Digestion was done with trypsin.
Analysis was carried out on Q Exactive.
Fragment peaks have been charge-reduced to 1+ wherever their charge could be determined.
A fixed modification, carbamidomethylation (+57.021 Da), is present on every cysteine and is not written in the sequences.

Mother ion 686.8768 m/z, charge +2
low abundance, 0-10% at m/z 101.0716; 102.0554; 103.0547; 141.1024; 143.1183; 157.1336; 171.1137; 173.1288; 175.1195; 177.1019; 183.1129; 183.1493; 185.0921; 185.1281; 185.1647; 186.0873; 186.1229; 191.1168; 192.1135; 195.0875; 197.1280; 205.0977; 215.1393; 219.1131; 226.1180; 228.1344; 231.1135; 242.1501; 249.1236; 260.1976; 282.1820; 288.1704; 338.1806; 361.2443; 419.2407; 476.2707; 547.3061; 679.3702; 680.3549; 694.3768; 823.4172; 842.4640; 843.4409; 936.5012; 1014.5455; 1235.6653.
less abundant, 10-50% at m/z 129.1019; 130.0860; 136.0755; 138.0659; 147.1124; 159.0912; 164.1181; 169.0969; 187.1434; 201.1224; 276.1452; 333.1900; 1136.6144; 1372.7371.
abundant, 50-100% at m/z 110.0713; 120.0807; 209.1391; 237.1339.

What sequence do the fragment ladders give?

The 2+ precursor at m/z 686.8768 corresponds to a neutral mass of 1371.739 Da.

For the y series, read from the C-terminus and start from water plus a proton (19.018):
y1 147.1124: +128.0946 = K
y2 260.1976: +113.0852 = L/I
y3 361.2443: +101.0467 = T
y4 476.2707: +115.0264 = D
y5 547.3061: +71.0354 = A
y6 694.3768: +147.0707 = F
y7 823.4172: +129.0404 = E
y8 936.5012: +113.0840 = L/I
y10 1136.6144: +200.1132 = a gap that fits L/I + S, or T + V (order open)
Whole peptide (MH+) minus the last y ion: 236.13 = a gap that fits H + V (order open)

The b ions, taken from the N-terminus, build up from a proton (1.007):
b2 237.1339: +236.1266 = a gap that fits H + V (order open)
b3 338.1806: +101.0467 = T
b(n) 679.3702: +341.1896 = an unread stretch

Joining the ladders at b 338.1806 and y 936.5012: 99.07 = V

Combined: [236.1266 Da]TVLEFADTLK. These steps give only the mass of each gap. Each L may be isoleucine.

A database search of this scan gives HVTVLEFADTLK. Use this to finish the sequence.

- HV: calculated 236.127, observed 236.1266
Calculated mass 1371.740 Da; observed 1371.739 Da.

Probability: 0.99
Assigned peaks:
102.0554  imm. E
110.0713  imm. H
120.0807  imm. F
129.1019  y1-H2O
130.0860  y1-NH3
147.1124  y1
173.1288  int VT-CO
183.1129  int VT-H2O
187.1434  int TL-CO
191.1168  int FA-CO
197.1280  int TL-H2O
201.1224  int VT
209.1391  a2
215.1393  int TL
219.1131  int FA
237.1339  b2
260.1976  y2
338.1806  b3
361.2443  y3
419.2407  b4-H2O
476.2707  y4
547.3061  y5
679.3702  b6
694.3768  y6
823.4172  y7
936.5012  y8
1136.6144  y10
1372.7371  precursor